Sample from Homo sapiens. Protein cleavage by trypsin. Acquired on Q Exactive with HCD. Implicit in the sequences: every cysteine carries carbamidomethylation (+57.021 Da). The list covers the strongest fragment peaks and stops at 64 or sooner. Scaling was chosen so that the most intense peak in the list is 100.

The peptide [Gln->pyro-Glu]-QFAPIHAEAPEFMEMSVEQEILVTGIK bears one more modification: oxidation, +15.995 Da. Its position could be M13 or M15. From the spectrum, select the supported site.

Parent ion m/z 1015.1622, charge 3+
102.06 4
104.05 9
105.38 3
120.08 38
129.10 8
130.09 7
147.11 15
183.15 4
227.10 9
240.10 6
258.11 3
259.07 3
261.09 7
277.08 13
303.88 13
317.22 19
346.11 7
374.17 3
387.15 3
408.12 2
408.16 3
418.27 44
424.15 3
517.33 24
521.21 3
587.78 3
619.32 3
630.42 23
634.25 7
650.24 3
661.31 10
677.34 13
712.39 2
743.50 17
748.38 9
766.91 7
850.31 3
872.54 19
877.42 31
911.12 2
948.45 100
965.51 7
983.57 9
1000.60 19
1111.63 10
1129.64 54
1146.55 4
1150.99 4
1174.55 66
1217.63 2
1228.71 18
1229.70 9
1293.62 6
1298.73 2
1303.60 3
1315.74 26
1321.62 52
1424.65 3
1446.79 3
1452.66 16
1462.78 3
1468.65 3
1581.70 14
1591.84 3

Checked against b13 at 1452.66, y13 at 1462.78 and b14 at 1581.70: M15 fits, no fit for M13. Assigned site M15: [Gln->pyro-Glu]-QFAPIHAEAPEFMEM[Oxidation]SVEQEILVTGIK.

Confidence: 95%
Peak annotations:
immonium E: 102.06
immonium M: 104.05
immonium F: 120.08
y1-18: 129.10
y1-17: 130.09
y1: 147.11
int(PE): 227.10
int(EQ-18): 240.10
int(EQ): 258.11
int(EM[Oxidation]-18): 259.07
int(ME): 261.09
int(EM[Oxidation]): 277.08
y3: 317.22
int(PEF): 374.17
int(EQE): 387.15
int(MEM[Oxidation]): 408.12
int(EFM): 408.16
y4: 418.27
y5: 517.33
b11^2: 587.78
int(PIHAEA): 619.32
y6: 630.42
int(PEFME): 634.25
b12^2: 661.31
b6: 677.34
y7: 743.50
b7: 748.38
y8: 872.54
b8: 877.42
b9: 948.45
y9-17: 983.57
y9: 1000.60
y10-18: 1111.63
y10: 1129.64
a11: 1146.55
b20^2: 1150.99
b11: 1174.55
y11: 1228.71
a12: 1293.62
b12-18: 1303.60
y12: 1315.74
b12: 1321.62
b13: 1452.66
y13: 1462.78
b14: 1581.70